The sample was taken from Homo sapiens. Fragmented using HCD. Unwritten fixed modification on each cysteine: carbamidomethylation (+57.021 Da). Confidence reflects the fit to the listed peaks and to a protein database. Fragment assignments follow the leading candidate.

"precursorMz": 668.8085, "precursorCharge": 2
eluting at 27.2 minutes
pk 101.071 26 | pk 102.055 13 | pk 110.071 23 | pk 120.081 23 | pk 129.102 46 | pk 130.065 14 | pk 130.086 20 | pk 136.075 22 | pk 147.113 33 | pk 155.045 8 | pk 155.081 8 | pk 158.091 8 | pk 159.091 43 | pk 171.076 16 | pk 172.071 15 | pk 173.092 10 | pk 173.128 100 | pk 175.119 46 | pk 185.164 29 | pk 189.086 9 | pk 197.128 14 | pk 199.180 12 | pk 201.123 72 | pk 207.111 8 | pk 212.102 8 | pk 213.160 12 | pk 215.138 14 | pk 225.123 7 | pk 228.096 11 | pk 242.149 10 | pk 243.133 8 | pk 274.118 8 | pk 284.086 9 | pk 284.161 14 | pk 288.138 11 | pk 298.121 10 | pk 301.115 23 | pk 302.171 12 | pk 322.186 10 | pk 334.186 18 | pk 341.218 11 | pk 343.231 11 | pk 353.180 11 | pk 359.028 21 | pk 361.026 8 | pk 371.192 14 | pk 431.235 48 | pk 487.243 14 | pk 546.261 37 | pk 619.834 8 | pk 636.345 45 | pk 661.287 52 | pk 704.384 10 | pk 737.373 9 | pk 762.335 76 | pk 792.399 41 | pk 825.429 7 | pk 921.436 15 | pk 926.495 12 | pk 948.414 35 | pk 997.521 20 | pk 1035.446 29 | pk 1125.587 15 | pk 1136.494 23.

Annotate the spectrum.
y1 175.119
y4 431.235
y5 546.261
y6 661.287
y7 762.335
y8 948.414
y9 1035.446
y10 1136.494
b2 201.123
b3 302.171
y1-NH3 158.091
b3-H2O 284.161
b4-H2O 371.192
a2 173.128
internal TS-H2O 171.076
internal TS 189.086
internal LT-H2O 197.128
internal LT 215.138
internal SW 274.118
internal DQG 301.115
Imm-Q 101.071
Imm-W 159.091

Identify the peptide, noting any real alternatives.
SLTSWTN[Deamidated]DQGAR
Certainty: very strong, 99%